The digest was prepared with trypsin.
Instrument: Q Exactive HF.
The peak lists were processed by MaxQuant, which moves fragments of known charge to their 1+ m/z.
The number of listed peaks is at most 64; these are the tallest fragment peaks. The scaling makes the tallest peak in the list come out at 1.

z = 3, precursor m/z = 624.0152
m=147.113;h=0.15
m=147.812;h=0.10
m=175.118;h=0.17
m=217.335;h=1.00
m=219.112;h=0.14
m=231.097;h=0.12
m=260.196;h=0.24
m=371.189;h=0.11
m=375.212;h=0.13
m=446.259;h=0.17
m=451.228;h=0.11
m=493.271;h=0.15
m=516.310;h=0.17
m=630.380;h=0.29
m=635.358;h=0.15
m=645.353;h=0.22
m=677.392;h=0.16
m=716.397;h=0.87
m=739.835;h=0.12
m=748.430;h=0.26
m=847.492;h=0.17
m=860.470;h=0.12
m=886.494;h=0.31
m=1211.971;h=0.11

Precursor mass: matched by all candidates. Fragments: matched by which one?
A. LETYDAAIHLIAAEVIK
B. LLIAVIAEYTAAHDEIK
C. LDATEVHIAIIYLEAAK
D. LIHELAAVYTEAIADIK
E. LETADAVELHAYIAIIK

Answer D: LIHELAAVYTEAIADIK. b and y ions with a match: 3 for A, 2 for B, 1 for C, 9 for D and 2 for E.

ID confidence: very strong, 99%
Annotation: y1 = 147.113; y2 = 260.196; internal AIAD = 371.189; y4 = 446.259; internal HELA = 451.228; b4 = 493.271; y6 = 630.380; b6 = 677.392; b7 = 748.430; b8 = 847.492; y8 = 860.470